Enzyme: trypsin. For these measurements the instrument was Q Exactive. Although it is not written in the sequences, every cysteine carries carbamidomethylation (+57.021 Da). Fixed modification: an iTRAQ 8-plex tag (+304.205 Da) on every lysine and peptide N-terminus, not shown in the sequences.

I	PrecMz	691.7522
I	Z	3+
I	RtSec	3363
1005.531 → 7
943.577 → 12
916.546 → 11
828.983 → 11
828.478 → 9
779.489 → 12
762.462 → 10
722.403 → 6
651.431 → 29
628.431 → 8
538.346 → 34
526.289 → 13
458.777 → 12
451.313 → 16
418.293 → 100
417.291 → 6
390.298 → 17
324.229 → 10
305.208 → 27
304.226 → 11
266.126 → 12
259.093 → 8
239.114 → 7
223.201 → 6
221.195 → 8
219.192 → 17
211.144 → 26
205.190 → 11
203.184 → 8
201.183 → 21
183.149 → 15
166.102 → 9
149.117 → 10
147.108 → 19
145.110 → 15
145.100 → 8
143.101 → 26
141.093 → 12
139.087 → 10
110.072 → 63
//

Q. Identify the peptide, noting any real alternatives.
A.
- IPLLSDLTHQISK (confidence 99%)

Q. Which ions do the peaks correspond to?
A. imm H (110.072), internal-PL-CO (183.149), internal-PL (211.144), internal-TH (239.114), cleaved tag (305.208), internal-PLL (324.229), a1 (390.298), b1 (418.293), y1 (451.313), y5++ (458.777), y2 (538.346), b3 (628.431), y3 (651.431), y4-NH3 (762.462), y4 (779.489), y12++ (828.478), y12++ 13C (828.983), y5 (916.546), b6 (943.577)

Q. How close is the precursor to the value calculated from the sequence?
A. Theory gives m/z 691.7558; the error is then -5.2 ppm.